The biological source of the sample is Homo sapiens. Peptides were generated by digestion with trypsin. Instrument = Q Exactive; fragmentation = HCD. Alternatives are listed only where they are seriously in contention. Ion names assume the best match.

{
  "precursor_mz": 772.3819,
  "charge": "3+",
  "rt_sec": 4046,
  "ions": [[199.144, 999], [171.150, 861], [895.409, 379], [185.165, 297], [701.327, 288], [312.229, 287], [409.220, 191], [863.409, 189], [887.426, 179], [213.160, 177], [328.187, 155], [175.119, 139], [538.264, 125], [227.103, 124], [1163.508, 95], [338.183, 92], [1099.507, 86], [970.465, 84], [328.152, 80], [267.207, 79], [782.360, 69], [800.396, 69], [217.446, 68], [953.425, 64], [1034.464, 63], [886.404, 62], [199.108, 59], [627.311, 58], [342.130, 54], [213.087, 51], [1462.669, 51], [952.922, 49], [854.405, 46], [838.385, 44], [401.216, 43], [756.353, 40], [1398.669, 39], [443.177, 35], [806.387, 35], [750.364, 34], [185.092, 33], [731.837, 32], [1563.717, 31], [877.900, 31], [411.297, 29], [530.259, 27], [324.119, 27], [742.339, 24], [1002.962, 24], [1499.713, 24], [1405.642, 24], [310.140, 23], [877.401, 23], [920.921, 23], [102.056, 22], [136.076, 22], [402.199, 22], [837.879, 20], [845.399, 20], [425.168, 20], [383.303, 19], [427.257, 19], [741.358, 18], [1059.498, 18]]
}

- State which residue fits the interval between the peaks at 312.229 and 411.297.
  The interval measures 99.068 and matches valine (V), residue mass 99.068.

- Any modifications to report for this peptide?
  Yes, report a diglycine remnant of ubiquitin on K10 and oxidation on M12.

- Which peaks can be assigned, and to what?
  y1 +R = 175.119 | y2 +Y = 338.183 | y3 +A = 409.220 | y4 +E = 538.264 | y5 +Y = 701.327 | y6 +V = 800.396 | y7 +S = 887.426 | y8 +M[Oxidation] = 1034.464 | y9 +E = 1163.508 | y10 +K[GG] = 1405.642 | y11 +G = 1462.669 | y11 2+ = 731.837 | y12 +T = 1563.717 | y12 2+ = 782.360 | y14 2+ +PE = 895.409 | y15 2+ +D = 952.922 | b2 +VV = 199.144 | b3 +I = 312.229 | b4 +V = 411.297 | y8-CH4SO = 970.465 | y9-CH4SO = 1099.507 | y11-CH4SO = 1398.669 | y12-CH4SO = 1499.713 | y12-CH4SO 2+ = 750.364 | y13-H2O 2+ = 837.879 | y14-CH4SO 2+ = 863.409 | y14-H2O 2+ = 886.404 | y15-CH4SO 2+ = 920.921 | a2 = 171.150 | a4 = 383.303 | internal DP-CO = 185.092 | internal VI-CO = 185.165 | internal PE-CO = 199.108 | internal DP = 213.087 | internal VI = 213.160 | internal PE = 227.103 | internal PET-H2O = 310.140 | internal DPE-H2O = 324.119 | internal PET = 328.152 | internal IVD = 328.187 | internal DPE = 342.130 | internal TGK[GG] = 401.216 | internal VIVD = 427.257 | internal DPET = 443.177 | internal ETGK[GG] = 530.259 | internal PETGK[GG] = 627.311 | internal PETGK[GG]E = 756.353 | E immonium = 102.056 | Y immonium = 136.076 | y15 2+ iso1 = 953.425

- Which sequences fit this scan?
  VVIVDPETGK[GG]EM[Oxidation]SVYEAYR
Posterior probability: 0.99

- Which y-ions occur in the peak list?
  y1, y2, y3, y4, y5, y6, y7, y8, y9, y10, y11, y12, y14 and y15.

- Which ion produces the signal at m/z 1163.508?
  Ion y9 is the peak at m/z 1163.508: the last 9 residues (EMSVYEAYR), charge 1+.

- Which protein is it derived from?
  Plectin (PLEC, Q15149), residues 4278 to 4296.

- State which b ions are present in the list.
  b2, b3 and b4.